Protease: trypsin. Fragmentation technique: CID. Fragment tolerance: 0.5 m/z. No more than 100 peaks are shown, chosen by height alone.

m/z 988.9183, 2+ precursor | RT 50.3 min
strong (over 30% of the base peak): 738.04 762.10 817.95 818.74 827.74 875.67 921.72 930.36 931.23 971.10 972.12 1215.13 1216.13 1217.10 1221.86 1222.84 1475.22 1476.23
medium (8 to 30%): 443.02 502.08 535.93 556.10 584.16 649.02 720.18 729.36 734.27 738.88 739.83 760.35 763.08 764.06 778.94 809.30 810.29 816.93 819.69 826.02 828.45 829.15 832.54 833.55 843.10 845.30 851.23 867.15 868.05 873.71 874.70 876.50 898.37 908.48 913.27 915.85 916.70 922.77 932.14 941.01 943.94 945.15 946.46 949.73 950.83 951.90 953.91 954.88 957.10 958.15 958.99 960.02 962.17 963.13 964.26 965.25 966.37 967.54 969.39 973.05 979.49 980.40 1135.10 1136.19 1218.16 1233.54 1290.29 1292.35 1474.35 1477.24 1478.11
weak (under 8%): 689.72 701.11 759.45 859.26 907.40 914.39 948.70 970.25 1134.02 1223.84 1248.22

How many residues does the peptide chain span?
Length: 16 residues.

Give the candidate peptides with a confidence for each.
1. LIDC(+57.02)PYPC(+57.02)DNSC(+57.02)HNLV (confidence 99%)

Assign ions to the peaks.
b4 502.08
y11^2 689.72
y12^2 738.04
b6 762.10
b6 M+1 763.08
y13^2 817.95
y7 843.10
b7 859.26
y14^2 875.67
b15^2 930.36
b9 1134.02
y10 1215.13
y10 M+1 1216.13
b10 1248.22
y12 1475.22
y12 M+1 1476.23